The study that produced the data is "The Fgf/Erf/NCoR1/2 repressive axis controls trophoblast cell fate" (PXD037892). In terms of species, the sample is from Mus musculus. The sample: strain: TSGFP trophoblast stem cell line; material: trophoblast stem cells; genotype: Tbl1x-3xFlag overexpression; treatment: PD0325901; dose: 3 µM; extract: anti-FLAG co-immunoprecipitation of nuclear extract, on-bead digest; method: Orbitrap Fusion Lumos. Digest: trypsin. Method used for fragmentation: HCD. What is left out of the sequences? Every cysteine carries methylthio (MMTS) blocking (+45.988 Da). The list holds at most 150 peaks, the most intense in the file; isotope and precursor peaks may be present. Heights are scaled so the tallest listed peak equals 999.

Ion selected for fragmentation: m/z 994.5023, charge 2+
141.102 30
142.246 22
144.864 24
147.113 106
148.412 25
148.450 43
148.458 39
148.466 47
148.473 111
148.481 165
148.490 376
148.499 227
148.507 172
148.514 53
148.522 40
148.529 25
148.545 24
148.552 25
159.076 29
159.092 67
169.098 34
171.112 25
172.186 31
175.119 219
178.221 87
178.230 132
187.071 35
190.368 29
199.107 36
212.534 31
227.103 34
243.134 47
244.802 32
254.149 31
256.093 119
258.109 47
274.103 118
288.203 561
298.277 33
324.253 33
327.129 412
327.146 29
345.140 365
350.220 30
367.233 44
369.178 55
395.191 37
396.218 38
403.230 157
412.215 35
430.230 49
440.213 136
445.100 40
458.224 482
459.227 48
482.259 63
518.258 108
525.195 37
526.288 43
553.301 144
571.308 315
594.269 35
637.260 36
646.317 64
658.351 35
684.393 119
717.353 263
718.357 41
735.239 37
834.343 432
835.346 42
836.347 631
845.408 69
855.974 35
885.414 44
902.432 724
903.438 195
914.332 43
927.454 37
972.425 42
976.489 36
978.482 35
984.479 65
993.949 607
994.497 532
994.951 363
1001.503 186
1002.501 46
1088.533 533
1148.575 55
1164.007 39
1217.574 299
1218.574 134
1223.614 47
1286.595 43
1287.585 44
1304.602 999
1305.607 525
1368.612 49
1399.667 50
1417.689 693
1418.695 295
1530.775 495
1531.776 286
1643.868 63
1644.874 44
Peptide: DASAILLSESVGQAQDDIR
Confidence: almost certain, 99%
Close rivals: n/a
PTMs: none
Molecular formula: C82H138N24O33
Monoisotopic mass: 1986.9858 Da
Mass error: +2.1 ppm
Bonds covered: 17 of 18
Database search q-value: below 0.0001
Protein match: Protein SLX4IP (Slx4ip, Q9D7Y9)
Location: 206-224
Precursor neutral mass: 1986.990 Da
Residues whose order the peaks leave open: D1-A2
Explained peaks: 159.076 a2, 175.119 y1, 187.071 b2, 256.093 b3-H2O, 274.103 b3, 288.203 y2, 327.129 b4-H2O, 345.140 b4, 403.230 y3, 430.230 a5, 440.213 b5-H2O, 458.224 b5, 459.227 b5 13C, 518.258 y4, 553.301 b6-H2O, 571.308 b6, 646.317 y5, 684.393 b7, 717.353 y6, 718.357 y6 13C, 845.408 y7, 885.414 y8-NH3, 902.432 y8, 903.438 y8 13C, 984.479 y9-NH3, 994.497 parent^2+, 1001.503 y9, 1002.501 y9 13C, 1088.533 y10, 1217.574 y11, 1218.574 y11 13C, 1286.595 y12-H2O, 1287.585 y12-NH3, 1304.602 y12, 1305.607 y12 13C, 1417.689 y13, 1418.695 y13 13C, 1530.775 y14, 1531.776 y14 13C, 1643.868 y15, 1644.874 y15 13C